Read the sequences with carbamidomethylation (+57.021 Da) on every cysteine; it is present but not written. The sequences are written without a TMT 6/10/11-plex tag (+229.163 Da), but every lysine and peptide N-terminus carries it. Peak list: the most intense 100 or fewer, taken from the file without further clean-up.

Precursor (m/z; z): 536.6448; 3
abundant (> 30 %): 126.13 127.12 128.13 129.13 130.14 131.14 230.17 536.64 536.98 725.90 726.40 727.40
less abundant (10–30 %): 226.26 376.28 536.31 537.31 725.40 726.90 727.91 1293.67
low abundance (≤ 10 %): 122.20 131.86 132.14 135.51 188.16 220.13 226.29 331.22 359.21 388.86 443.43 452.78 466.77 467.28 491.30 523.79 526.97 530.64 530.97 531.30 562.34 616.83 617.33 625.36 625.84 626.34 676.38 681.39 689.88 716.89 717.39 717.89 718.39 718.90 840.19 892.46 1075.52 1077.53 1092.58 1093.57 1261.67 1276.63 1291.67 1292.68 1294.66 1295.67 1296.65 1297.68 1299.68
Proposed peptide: EKSENADK (confident)
Chemical formula: C60[13C]12H121N14[15N]3O23 | Calculated mass: 1606.9135 Da | Mass error: -0.6 ppm | Matched intensity: 68% | Source protein: 3-ketodihydrosphingosine reductase (KDSR, Q06136) | Taxon: Homo sapiens | Residues the ladder does not order: S3-E4
Fragment assignments: parent+++ at 536.64; reporter at 126.13; reporter at 130.14; reporter at 129.13; reporter at 128.13; reporter at 131.14; reporter at 127.12; parent+++ isotope at 536.98; cleaved tag at 230.17; y1 at 376.28; parent+++ 2nd isotope at 537.31; b4++ at 466.77; b7++ at 616.83; b7++ isotope at 617.33; b5++ at 523.79; y6 at 892.46; y4 at 676.38; y2 at 491.30; parent-NH3+++ isotope at 531.30; y3 at 562.34; b1 at 359.21; reporter isotope at 132.14; parent-NH3+++ at 530.97; y7++ at 625.36; a1 at 331.22; parent-H2O+++ at 530.64

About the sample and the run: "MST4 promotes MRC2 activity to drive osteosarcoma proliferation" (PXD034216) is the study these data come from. The sample originates from Homo sapiens. The sample: strain: SaOS-2; material: osteosarcoma cells; tmt mix: MST4 overexpression and empty vector control, three replicates each. Proteolytic enzyme: trypsin. Acquisition details: instrument Orbitrap Fusion, fragmentation HCD.